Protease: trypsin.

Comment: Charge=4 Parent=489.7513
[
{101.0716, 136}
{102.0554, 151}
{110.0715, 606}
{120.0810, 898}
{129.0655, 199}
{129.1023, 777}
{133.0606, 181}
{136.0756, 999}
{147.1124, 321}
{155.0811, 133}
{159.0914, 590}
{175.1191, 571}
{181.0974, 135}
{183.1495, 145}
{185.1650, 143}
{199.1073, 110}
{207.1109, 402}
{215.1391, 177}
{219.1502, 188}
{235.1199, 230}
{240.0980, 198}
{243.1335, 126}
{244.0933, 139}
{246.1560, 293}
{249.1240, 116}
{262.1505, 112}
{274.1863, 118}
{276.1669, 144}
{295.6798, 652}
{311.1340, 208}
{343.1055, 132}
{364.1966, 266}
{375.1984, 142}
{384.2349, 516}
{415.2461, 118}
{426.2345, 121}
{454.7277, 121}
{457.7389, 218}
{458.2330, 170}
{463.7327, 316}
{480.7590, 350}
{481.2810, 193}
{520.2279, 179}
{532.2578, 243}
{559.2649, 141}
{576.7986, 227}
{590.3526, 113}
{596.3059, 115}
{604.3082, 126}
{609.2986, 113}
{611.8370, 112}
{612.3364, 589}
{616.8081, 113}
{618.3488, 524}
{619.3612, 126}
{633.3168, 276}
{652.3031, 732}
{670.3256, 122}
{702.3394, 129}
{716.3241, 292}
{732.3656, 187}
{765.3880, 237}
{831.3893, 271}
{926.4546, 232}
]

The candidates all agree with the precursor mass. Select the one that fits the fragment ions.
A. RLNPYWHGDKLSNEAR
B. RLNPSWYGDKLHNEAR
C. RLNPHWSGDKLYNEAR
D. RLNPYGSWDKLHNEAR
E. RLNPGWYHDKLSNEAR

Which one? C, RLNPHWSGDKLYNEAR. Count of matched b and y ions: 5 for A, 6 for B, 9 for C, 6 for D and 6 for E.

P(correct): 99%
Annotated peaks: immonium E at 102.0554 | immonium H at 110.0715 | immonium Y at 136.0756 | immonium W at 159.0914 | y1 at 175.1191 | y2 at 246.1560 | y3 at 375.1984 | b3 at 384.2349 | b9²⁺ at 532.2578 | a5 at 590.3526 | b10²⁺ at 596.3059 | b5 at 618.3488 | y5 at 652.3031 | y6 at 765.3880